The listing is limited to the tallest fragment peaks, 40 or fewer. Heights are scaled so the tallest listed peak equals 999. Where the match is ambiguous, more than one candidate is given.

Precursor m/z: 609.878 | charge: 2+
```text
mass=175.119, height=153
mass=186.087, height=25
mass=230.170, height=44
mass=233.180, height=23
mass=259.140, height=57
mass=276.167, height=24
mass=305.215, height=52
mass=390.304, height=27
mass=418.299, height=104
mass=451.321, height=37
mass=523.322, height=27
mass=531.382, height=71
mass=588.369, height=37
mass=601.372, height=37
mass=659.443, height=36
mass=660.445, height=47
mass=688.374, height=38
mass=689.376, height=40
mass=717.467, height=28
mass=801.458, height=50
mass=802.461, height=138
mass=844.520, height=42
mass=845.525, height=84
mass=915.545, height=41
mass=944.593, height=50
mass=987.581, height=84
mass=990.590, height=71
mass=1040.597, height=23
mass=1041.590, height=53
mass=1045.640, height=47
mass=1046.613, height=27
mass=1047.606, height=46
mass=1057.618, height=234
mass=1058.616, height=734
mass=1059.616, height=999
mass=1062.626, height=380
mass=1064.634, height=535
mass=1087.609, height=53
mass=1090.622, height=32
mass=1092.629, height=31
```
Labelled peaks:
* 175.119 = y1 +R
* 276.167 = y2 +T
* 688.374 = y6
* 801.458 = y7 +I
* 418.299 = b1 +(tmtpro)-L
* 531.382 = b2 +I
* 659.443 = b3 +Q
* 844.520 = b5 +GQ
* 259.140 = y2-17
* 390.304 = a1
* 305.215 = intact tag
Peptide call: (tmtpro)-LIQGQVTR (probable)
Mods: a TMTpro tag on the N-terminus; Elemental formula: C47[13C]7H96N14[15N]2O15; Calculated monoisotopic mass: 1217.7417 Da; Share of listed intensity explained: 14%; Cleavages seen: 6 of 7; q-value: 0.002; Precursor neutral mass: 1217.741 Da

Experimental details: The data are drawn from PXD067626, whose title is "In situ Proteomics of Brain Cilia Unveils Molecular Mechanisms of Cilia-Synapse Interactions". Sample: Mus musculus. Sample details: extract: streptavidin-enriched biotinylated proteins; fraction: fraction 8. Cleavage enzyme: trypsin. The fragments were produced by HCD.